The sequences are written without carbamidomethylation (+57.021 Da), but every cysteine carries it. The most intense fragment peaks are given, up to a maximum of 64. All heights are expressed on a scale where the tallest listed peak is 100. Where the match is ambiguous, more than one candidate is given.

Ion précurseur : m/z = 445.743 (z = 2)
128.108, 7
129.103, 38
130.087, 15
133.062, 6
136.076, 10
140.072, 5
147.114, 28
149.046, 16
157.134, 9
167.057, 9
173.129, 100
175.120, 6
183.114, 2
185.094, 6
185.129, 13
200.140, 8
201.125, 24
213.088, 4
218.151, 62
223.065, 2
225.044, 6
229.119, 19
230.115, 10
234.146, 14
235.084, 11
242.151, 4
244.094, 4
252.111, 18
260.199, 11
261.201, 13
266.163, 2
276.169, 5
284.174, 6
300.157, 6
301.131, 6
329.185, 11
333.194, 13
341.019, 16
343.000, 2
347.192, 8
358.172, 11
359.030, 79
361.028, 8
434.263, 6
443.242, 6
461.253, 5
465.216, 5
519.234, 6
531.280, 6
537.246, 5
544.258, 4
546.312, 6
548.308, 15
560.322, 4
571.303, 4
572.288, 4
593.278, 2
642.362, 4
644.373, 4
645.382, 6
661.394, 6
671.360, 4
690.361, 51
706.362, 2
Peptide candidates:
* TVTQQWK | 0.95
Mods: none
Chemical formula: C40H63N11O12
Calculated mass: 889.4658 Da
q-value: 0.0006
Interpreted peaks: 129.103: y1-H2O; 130.087: y1-NH3; 147.114: y1; 173.129: a2; 183.114: b2-H2O; 201.125: b2; 329.185: int(VTQ); 333.194: y2; 358.172: int(TQQ); 443.242: y3-H2O; 461.253: y3; 544.258: int(TQQW); 571.303: y4-H2O; 572.288: y4-NH3; 690.361: y5

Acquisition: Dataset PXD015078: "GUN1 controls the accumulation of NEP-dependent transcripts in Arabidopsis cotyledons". The biological source of the sample is Arabidopsis thaliana. Soluble proteins from ground 6 DAS seedlings in HEPES buffer, short SDS-PAGE, in-gel trypsin digestion; nanoLC on a 40 cm C18 column, 60 min gradient, Q Exactive HF DDA (top 30). The sample: strain: Col-0; genotype: wild type; material: seedlings (cotyledons); treatment: lincomycin; time: 6 days after sowing; extract: soluble protein fraction. Digestion of the proteins employed trypsin.